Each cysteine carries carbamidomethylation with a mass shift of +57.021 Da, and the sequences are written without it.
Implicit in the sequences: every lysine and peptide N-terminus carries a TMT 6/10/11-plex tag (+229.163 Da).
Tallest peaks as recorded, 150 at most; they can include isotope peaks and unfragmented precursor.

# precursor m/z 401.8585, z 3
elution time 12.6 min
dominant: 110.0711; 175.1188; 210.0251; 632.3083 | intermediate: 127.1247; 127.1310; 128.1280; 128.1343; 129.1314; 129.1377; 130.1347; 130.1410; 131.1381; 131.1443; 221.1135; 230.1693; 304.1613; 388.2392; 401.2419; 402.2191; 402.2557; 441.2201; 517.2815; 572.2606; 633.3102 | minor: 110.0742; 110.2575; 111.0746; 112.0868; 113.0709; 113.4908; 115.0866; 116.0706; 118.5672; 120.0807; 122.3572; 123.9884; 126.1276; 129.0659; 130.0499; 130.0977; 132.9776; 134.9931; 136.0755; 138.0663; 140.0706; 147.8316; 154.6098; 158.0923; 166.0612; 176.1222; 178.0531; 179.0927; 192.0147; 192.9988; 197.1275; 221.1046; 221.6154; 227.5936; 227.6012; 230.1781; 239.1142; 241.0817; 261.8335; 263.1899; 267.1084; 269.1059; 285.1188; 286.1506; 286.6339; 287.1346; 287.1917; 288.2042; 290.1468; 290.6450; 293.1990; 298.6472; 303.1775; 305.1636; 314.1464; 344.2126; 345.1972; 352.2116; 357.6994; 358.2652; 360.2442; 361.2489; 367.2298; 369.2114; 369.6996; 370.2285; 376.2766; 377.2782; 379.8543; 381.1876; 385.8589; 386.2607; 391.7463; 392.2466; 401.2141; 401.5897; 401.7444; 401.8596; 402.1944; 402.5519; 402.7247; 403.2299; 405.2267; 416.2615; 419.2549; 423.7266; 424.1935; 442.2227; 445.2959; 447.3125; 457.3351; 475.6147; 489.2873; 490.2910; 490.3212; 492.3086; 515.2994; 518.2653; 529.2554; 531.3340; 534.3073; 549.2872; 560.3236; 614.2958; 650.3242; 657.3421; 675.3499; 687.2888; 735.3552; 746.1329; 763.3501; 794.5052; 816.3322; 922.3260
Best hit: GTEDMHER
Confidence in the match: very high
Theoretical neutral mass: 1202.5553 Da
Explained intensity: 61%
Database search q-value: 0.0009
Protein match: Solute carrier organic anion transporter family member 2B1 (Slco2b1, Q8BXB6)
Residues: 11-18
Measured neutral mass: 1202.554 Da
Stretches of unproven order: none
Assigned peaks:
- imm(H), 110.0711
- imm(H) M+1, 111.0746
- imm(R-NH3), 112.0868
- reporter, 126.1276
- reporter, 127.1247
- reporter, 127.1310
- reporter, 128.1280
- reporter, 128.1343
- reporter, 129.1314
- reporter, 129.1377
- reporter, 130.1347
- reporter, 130.1410
- reporter, 131.1381
- reporter, 131.1443
- y1-NH3, 158.0923
- y1, 175.1188
- y1 M+1, 176.1222
- y3^2, 221.1135
- y3^2 M+1, 221.6154
- whole tag, 230.1693
- internal HE-CO, 239.1142
- internal HE, 267.1084
- internal MH, 269.1059
- y2-H2O, 286.1506
- y4^2, 286.6339
- y4^2 M+1, 287.1346
- b1, 287.1917
- y2, 304.1613
- y2 M+1, 305.1636
- a2, 360.2442
- a2 M+1, 361.2489
- b2-H2O, 370.2285
- b2, 388.2392
- p^3, 401.8596
- p^3 M+1, 402.1944
- y3-NH3, 424.1935
- y3, 441.2201
- y3 M+1, 442.2227
- a3, 489.2873
- a3 M+1, 490.2910
- b3, 517.2815
- y4, 572.2606
- b4-H2O, 614.2958
- b4, 632.3083
- b4 M+1, 633.3102
- y5, 687.2888
- a5, 735.3552
- b5, 763.3501
- y6, 816.3322

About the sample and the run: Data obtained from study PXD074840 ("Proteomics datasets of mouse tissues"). In terms of species, the sample is from Mus musculus. Sample details: strain: C57BL/6N; sex: male and female mixed in TMT set. Digest: trypsin. The instrument was Orbitrap Exploris 240, and the fragmentation method was HCD.